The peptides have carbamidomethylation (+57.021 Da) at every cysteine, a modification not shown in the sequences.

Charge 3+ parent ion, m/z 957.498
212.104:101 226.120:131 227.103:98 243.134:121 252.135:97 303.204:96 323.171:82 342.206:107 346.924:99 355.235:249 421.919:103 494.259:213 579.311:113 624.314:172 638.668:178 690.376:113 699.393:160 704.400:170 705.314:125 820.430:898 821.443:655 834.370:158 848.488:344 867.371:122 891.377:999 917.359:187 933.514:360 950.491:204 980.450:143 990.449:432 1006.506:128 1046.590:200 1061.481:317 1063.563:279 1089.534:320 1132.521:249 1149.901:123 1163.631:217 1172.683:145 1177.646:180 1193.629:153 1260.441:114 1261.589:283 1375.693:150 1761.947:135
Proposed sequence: LLQPGPLEPLGGPGAVLEAAVGEENEGTR [good]
Modifications: none; Molecular formula: C125H204N34O43; Theoretical neutral mass: 2869.4822 Da; Explained intensity: 38%; Taxon: Mus musculus; Order taken from the database: L1-Q3, P4-E8, P9-G12, P13-L17, E24-R29
Ions assigned: 891.38: y8, 990.45: y9, 848.49: b8, 1061.48: y10, 1261.59: y12, 355.24: b3, 1132.52: y11, 494.26: int. PGPLE, 834.37: y7, 1172.68: b12, 226.12: int. PGA, 705.31: y6, 212.10: int. GGP, 252.14: int. PGP

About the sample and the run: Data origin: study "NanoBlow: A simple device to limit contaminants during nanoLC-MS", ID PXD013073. Sample source (organism): Mus musculus. Conditions of this sample: material: brain tryptic digest; dose: 100 ng peptide injected. Peptides were produced with trypsin as the protease. The mass spectrometer used was Q Exactive, with HCD as the fragmentation method.